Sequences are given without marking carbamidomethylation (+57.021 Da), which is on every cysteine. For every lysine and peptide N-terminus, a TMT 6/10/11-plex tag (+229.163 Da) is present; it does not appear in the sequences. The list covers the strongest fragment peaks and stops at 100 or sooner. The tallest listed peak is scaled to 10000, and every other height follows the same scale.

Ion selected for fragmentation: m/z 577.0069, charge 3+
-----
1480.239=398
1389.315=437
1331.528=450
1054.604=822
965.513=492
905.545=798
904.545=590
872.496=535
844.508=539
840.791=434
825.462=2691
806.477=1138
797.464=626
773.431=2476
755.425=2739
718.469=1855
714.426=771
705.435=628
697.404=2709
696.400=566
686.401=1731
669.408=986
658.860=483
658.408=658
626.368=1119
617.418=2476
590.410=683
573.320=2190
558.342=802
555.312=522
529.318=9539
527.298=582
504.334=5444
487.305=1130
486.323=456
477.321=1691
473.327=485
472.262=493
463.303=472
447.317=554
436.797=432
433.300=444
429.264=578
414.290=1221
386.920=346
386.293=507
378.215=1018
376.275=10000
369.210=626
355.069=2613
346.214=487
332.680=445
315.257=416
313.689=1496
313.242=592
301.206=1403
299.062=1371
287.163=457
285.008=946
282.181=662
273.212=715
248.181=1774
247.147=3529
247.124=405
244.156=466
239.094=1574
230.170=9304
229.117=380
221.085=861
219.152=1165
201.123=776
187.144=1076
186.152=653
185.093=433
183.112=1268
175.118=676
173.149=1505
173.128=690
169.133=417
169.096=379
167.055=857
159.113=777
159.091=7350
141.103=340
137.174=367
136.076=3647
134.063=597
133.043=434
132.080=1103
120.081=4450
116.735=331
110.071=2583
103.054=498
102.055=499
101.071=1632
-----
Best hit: ALDPAQWTIQK
Confidence: very strong
Close rivals: -
Modified residues: only the fixed ones; Elemental formula: C74[13C]8H131N17[15N]2O21; Calculated monoisotopic mass: 1727.9976 Da; Intensity explained: 46%; Bond coverage: 10 of 10; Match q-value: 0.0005; Observed mass: 1727.999 Da; Order not shown by the fragments: none
Fragment annotation: [(101.07, "imm(Q)"), (159.09, "imm(W)"), (230.17, "cleaved tag"), (244.16, "y2-NH3^2+"), (273.21, "a1"), (301.21, "b1"), (376.28, "y1"), (386.29, "a2"), (414.29, "b2"), (486.32, "y2-H2O"), (487.31, "y2-NH3"), (504.33, "y2"), (529.32, "b3"), (617.42, "y3"), (626.37, "b4"), (669.41, "a5"), (697.40, "b5"), (718.47, "y4"), (825.46, "b6"), (904.55, "y5")]

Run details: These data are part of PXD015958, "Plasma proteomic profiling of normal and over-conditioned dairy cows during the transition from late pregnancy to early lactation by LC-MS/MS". In terms of species, the sample is from Bos taurus. Sample conditions: strain: Holstein; material: blood plasma. The sample was digested using trypsin. Instrument for these spectra: Q Exactive Plus.